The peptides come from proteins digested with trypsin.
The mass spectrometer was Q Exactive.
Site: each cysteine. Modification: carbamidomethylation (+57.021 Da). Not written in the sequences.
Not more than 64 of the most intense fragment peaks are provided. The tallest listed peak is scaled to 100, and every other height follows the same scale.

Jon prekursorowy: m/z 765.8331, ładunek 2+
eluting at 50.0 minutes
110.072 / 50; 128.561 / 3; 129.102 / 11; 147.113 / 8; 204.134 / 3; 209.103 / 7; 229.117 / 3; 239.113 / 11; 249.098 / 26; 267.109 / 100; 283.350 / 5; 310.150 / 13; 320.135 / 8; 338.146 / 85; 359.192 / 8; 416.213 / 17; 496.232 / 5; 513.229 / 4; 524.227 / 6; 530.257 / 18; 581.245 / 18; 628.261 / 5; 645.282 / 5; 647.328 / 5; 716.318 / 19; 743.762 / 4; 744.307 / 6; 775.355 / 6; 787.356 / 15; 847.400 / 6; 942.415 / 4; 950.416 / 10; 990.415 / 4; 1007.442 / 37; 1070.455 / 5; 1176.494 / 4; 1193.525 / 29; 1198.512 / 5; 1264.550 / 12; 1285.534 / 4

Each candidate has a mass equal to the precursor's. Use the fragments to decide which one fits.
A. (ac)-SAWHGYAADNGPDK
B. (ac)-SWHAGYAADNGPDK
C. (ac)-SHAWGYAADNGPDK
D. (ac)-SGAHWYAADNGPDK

C, which is (ac)-SHAWGYAADNGPDK.

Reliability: 99%
Peak labels: 110.072 is Imm-H, 129.102 is y1-18, 147.113 is y1, 209.103 is internal HA, 239.113 is a2, 249.098 is b2-18, 267.109 is b2, 310.150 is a3, 320.135 is b3-18, 338.146 is b3, 359.192 is y3, 416.213 is y4, 496.232 is a4, 513.229 is y5-17, 524.227 is b4, 530.257 is y5, 581.245 is b5, 628.261 is y6-17, 645.282 is y6, 716.318 is y7, 744.307 is b6, 787.356 is y8, 950.416 is y9, 990.415 is y10-17, 1007.442 is y10, 1176.494 is y11-17, 1193.525 is y11, 1264.550 is y12